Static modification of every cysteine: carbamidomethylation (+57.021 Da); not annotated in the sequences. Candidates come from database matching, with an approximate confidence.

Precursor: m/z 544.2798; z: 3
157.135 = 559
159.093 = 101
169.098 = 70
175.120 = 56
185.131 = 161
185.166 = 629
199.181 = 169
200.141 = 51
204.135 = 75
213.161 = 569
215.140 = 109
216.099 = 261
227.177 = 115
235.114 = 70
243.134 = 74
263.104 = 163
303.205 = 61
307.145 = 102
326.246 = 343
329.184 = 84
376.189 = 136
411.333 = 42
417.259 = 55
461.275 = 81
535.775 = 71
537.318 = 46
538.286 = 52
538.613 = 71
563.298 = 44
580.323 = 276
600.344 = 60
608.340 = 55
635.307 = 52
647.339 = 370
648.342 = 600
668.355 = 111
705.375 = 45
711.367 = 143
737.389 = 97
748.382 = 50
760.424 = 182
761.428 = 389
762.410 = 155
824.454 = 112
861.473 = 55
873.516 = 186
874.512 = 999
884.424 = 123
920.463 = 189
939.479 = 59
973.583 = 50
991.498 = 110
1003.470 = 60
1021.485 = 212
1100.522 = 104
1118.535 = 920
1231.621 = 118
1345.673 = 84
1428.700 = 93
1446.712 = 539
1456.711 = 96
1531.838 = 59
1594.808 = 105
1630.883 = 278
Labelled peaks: 307.145 -> y2, 884.424 -> y7, 1021.485 -> y8, 1118.535 -> y9, 1231.621 -> y10, 1345.673 -> y11, 1446.712 -> y12, 185.131 -> b2, 1003.470 -> y8-H2O, 1100.522 -> y9-H2O, 1428.700 -> y12-H2O, 157.135 -> a2, 538.286 -> precursor-H2O 3+, 538.613 -> precursor-NH3 3+, 329.184 -> int LTN
Rank 1: ALTNLPHTDFTLCK
Est. probability: 99%
Other contenders: none found
Chemical formula: C72H115N19O22S; Theoretical neutral mass: 1629.8185 Da; Mass error: -0.6 ppm; Share of listed intensity explained: 28%; Order not shown by the fragments: A1-L2, T8-L12, C13-K14

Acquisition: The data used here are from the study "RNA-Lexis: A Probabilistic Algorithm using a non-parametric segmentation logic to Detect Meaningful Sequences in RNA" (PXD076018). Biological source: Homo sapiens. Digest: trypsin. Instrument for these spectra: Orbitrap Exploris 480. Processing: isotope clusters collapsed and converted to charge 1; other peaks left as measured.